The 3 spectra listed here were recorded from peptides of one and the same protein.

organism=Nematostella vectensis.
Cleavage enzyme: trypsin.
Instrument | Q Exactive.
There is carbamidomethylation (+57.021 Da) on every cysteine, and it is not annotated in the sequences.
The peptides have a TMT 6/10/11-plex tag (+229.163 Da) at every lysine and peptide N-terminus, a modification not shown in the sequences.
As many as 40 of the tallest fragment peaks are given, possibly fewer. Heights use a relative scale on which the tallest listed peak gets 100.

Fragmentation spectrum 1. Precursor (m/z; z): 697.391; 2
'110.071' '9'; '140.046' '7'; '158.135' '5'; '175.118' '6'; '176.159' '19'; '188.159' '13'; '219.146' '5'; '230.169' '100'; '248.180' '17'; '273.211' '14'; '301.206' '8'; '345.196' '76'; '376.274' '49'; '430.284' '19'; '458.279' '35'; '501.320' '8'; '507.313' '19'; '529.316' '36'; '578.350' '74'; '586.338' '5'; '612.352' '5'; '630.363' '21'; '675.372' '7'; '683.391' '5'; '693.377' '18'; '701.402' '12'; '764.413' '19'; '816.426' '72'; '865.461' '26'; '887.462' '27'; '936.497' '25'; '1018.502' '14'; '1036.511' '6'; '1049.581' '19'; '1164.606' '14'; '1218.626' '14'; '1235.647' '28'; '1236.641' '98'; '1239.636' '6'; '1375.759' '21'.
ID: DLATADAMK [secure]
What each peak is: 230.169 whole tag | 345.196 b1+ | 578.350 y3+ | 816.426 b6+ | 376.274 y1+ | 529.316 b3+ | 458.279 b2+ | 887.462 b7+ | 865.461 y6+ | 936.497 y7+ | 630.363 b4+ | 507.313 y2+ | 430.284 a2+ | 1049.581 y8+ | 764.413 y5+ | 693.377 y4+ | 1018.502 b8+ | 701.402 b5+ | 501.320 a3+ | 675.372 y4-H2O+ | 683.391 b5-H2O+ | 612.352 b4-H2O+

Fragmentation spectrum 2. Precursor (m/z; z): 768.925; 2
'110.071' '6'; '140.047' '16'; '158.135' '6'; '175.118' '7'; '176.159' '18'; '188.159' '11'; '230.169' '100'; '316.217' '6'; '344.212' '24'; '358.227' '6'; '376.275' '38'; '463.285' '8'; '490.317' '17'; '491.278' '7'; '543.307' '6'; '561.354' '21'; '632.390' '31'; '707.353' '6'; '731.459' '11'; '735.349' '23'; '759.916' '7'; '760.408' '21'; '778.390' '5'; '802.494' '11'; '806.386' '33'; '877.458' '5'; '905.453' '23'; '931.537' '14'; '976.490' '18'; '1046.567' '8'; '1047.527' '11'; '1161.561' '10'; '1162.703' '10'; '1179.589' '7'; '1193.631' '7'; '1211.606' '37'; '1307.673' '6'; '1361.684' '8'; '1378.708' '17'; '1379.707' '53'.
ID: NFDEAVAANK [secure]
What each peak is: 230.169 whole tag | 376.275 y1+ | 806.386 b5+ | 632.390 y4+ | 344.212 b1+ | 905.453 b6+ | 735.349 b4+ | 760.408 prec-NH3++ | 561.354 y3+ | 976.490 b7+ | 490.317 y2+ | 931.537 y7+ | 1047.527 b8+ | 731.459 y5+ | 802.494 y6+ | 1161.561 b9+ | 1046.567 y8+ | 463.285 a2+ | 759.916 prec-H2O++ | 1193.631 y9+ | 491.278 b2+ | 316.217 a1+ | 707.353 a4+ | 877.458 a6+ | 778.390 a5+

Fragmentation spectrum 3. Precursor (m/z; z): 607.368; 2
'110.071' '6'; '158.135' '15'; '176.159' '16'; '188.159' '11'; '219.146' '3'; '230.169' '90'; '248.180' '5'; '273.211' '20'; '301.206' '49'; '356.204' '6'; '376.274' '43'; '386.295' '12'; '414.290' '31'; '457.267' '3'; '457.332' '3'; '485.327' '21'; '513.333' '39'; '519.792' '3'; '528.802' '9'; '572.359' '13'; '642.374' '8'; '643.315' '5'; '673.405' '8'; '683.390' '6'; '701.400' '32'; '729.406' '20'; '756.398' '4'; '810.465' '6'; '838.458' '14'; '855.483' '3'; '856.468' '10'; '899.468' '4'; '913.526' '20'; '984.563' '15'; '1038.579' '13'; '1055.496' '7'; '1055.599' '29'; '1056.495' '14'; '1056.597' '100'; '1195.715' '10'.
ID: AIASEHK [secure]
What each peak is: 230.169 whole tag | 301.206 b1+ | 376.274 y1+ | 513.333 y2+ | 701.400 b5+ | 414.290 b2+ | 485.327 b3+ | 913.526 y6+ | 729.406 y4+ | 273.211 a1+ | 838.458 b6+ | 572.359 b4+ | 386.295 a2+ | 673.405 a5+ | 642.374 y3+ | 810.465 a6+ | 110.071 imm. H | 356.204 y4-H2O++ | 683.390 b5-H2O+ | 457.267 y6++ | 457.332 a3+

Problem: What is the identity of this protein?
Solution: Protein disulfide-isomerase (NEMVEDRAFT_v1g118540, A7SHH5).

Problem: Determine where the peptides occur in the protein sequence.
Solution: NFDEAVAANK (33-42), DLATADAMK (136-144), AIASEHK (187-193).

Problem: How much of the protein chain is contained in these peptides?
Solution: Out of 481 residues, 26; that is 5%.